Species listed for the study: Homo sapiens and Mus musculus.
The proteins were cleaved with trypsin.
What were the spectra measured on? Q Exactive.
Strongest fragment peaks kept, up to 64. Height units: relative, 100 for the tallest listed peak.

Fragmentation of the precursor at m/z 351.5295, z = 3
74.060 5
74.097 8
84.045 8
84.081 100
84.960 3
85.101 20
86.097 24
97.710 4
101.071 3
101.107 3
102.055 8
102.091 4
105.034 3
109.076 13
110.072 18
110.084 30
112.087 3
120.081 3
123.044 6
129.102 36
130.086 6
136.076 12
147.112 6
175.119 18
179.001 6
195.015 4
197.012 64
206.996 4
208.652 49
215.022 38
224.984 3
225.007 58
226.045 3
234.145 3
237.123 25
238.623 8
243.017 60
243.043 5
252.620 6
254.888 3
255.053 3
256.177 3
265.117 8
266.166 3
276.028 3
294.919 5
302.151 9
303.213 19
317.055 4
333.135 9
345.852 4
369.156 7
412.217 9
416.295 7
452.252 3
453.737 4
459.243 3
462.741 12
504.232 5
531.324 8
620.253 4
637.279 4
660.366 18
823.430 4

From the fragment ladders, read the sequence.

The precursor's neutral mass is 1051.567 Da, given m/z 351.5295 and charge 3+.

y series, C-terminal residue first, counted from water plus a proton (19.018):
y1 175.119: +156.101 = R
y2 303.213: +128.094 = K
y3 416.295: +113.082 = L/I
y4 531.324: +115.029 = D
y5 660.366: +129.042 = E
y6 823.430: +163.064 = Y
Spacing between the final y ion and MH+: 229.14 = perhaps K + T (order unknown)

Sequence with mass gaps: {229.14}YEDLKR. I and L are not distinguished.

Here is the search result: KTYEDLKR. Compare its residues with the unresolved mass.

- KT: calculated 229.143, observed 229.14
Total: 1051.566 Da calculated, 1051.567 Da from the precursor.

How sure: 0.99
Fragment annotation: 175.119 y1; 303.213 y2; 416.295 y3; 208.652 y3^2+; 531.324 y4; 266.166 y4^2+; 660.366 y5; 823.430 y6; 412.217 y6^2+; 462.741 y7^2+; 637.279 b5; 453.737 y7-H2O^2+; 620.253 b5-NH3; 101.107 a1; 345.852 p-NH3^3+; 74.060 imm. T; 84.045 imm. E-H2O; 84.081 imm. K-NH3; 86.097 imm. L/I; 102.055 imm. E; 112.087 imm. R-NH3; 136.076 imm. Y